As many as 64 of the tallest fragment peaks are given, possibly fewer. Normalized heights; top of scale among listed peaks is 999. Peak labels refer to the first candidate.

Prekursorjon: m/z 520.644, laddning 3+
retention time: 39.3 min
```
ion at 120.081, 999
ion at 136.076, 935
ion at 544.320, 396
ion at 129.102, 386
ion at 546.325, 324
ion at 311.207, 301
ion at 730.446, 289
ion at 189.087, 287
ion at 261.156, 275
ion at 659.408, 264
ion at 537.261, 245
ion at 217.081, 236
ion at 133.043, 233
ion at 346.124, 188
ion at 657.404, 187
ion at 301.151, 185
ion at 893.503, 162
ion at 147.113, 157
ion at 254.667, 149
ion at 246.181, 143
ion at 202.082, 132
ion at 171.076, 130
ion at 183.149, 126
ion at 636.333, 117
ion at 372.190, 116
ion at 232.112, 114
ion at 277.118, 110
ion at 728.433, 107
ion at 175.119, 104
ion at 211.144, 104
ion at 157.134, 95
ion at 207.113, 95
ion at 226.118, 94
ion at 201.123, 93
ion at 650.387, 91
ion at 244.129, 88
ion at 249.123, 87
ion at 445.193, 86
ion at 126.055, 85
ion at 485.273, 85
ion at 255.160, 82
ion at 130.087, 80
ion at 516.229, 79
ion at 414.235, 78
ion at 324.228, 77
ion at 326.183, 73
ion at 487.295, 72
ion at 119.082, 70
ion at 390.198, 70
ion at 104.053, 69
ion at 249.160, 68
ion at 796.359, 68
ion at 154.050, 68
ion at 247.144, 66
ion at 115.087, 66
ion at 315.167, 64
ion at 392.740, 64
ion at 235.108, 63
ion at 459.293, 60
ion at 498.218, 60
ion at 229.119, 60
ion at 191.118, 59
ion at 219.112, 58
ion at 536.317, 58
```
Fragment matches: y1 (147.113) | y2 (246.181) | y4 (459.293) | y5 (546.325) | y6 (659.408) | y7 (730.446) | y8 (893.503) | y1-H2O (129.102) | y1-NH3 (130.087) | b3-H2O (326.183) | b5-H2O (536.317) | b6-NH3 (650.387) | int. SNV (301.151) | int. LSN (315.167) | int. PIL (324.228) | int. LSNV (414.235) | int. PILY (487.295) | immonium Y (136.076)
Putative IDs:
  QSKPILYALSNVVK | 99%
Mods: none
Theoretical neutral mass: 1558.9083 Da
Bonds covered: 7 of 13
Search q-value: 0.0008
Order not fixed by the main ion series: Q1-L6, N11-V12

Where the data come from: Species sampled: Salmo salar. Sample details: material: blood serum. The peptides result from digestion with trypsin. Instrument = Q Exactive; fragmentation = HCD.